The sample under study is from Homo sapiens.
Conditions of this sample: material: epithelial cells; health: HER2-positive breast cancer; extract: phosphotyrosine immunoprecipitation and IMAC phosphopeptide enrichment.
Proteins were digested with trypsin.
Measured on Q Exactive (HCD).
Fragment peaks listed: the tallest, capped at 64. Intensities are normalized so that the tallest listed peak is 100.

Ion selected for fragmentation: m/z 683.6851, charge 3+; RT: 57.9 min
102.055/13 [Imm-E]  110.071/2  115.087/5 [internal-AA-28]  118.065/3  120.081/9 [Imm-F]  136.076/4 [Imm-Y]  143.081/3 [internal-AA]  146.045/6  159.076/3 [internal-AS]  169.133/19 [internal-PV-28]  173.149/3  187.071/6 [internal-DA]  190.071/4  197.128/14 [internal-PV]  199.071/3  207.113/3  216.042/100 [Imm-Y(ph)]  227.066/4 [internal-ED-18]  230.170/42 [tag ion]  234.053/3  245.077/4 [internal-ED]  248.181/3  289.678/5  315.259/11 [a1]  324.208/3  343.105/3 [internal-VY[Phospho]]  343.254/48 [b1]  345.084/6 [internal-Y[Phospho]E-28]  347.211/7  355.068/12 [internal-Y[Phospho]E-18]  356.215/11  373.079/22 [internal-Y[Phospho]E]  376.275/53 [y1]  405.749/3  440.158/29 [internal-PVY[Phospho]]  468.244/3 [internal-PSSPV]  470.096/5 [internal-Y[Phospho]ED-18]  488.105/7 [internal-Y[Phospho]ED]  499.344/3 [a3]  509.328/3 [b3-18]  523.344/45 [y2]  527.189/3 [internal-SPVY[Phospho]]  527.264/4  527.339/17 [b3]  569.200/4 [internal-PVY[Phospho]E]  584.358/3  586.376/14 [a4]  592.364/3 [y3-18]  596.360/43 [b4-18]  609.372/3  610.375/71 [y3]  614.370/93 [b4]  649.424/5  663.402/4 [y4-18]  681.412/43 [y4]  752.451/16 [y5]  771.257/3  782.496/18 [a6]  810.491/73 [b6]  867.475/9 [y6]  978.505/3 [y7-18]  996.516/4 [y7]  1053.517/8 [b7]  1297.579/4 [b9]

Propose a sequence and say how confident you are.
[TMT6plex]-LPSSPVY[Phospho]EDAASFK[TMT6plex] - confident

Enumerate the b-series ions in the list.
b1, b3, b4, b6, b7 and b9.

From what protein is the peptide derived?
Src substrate cortactin (CTTN, Q14247), residues 415 to 428.

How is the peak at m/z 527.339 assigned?
At m/z 527.339 the ion is b3, which denotes the first 3 residues (LPS), charge 1+.

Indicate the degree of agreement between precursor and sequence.
A theoretical m/z of 683.6830 puts the error at +3.0 ppm.